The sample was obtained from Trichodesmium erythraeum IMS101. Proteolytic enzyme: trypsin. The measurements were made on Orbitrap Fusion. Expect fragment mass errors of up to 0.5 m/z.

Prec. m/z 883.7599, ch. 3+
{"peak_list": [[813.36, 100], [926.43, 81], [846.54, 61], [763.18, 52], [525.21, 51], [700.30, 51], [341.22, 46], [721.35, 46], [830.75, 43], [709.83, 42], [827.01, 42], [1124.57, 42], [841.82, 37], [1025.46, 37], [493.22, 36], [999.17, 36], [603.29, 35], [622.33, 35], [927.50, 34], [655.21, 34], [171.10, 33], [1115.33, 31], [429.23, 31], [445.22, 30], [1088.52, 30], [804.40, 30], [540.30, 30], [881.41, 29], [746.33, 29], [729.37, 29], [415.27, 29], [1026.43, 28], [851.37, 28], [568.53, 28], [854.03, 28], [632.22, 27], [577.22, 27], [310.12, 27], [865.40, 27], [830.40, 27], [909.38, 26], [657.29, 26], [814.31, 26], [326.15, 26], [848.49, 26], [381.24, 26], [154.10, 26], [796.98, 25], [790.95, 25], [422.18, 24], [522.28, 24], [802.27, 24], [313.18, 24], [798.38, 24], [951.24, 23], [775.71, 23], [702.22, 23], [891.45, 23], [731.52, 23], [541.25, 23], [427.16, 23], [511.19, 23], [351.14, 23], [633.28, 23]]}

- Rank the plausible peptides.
  1) DFNHGEILVVNQTNAEFVEAM(ox)QK (confidence 0.99)

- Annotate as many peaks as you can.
  422.18  y3+
493.22  y4+
622.33  y5+
700.30  b6+
721.35  y6+
763.18  y13++
813.36  b7+
814.31  b7+ isotope
827.01  b15++
851.37  y7-NH3+
891.45  b16++
909.38  b8-NH3+
926.43  b8+
927.50  b8+ isotope
1025.46  b9+
1026.43  b9+ isotope
1124.57  b10+

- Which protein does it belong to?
  Pyruvate kinase (Tery_2926, Q110I2), residues 506 to 528.

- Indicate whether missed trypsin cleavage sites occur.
  Missed cleavages: none.

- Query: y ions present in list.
  y3, y4, y5, y6 and y13.